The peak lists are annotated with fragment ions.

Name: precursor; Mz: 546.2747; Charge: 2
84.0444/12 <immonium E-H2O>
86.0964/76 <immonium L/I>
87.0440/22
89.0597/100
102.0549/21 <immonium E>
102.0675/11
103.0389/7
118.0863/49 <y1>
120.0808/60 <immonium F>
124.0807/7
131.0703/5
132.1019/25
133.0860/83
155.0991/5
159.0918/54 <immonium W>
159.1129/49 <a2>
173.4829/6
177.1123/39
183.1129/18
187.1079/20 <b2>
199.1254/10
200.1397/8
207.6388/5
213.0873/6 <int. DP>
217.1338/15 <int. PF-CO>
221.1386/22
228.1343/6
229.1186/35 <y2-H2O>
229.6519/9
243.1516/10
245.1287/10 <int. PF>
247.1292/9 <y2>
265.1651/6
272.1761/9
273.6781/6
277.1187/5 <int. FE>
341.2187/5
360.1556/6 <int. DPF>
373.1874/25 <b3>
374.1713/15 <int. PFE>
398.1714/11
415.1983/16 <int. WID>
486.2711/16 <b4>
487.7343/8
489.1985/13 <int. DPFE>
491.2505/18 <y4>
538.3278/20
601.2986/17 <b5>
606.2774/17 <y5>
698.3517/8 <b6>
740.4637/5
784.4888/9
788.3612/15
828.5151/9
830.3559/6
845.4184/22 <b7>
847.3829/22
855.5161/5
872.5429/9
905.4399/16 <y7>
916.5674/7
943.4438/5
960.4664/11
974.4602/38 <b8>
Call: SVWIDPFEV 99%
Modifications: none
Molecular formula: C53H74N10O15
Precursor error: +1.2 ppm
Bond coverage: 7 of 8
Neutral mass: 1090.535 Da

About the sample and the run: The origin of the sample is Homo sapiens. Conditions of this sample: run type: fraction series; strain: SK-N-MC expressing HLA-A*02:01; material: cells; health: Ewing sarcoma; treatment: interferon gamma; dose: 100 IU/mL; time: 24 h; extract: HLA class I peptides (bb7.2 immunoprecipitation); fraction: 2. Undigested sample; no protease applied. MS2 spectra: HCD, acquired on Orbitrap Fusion.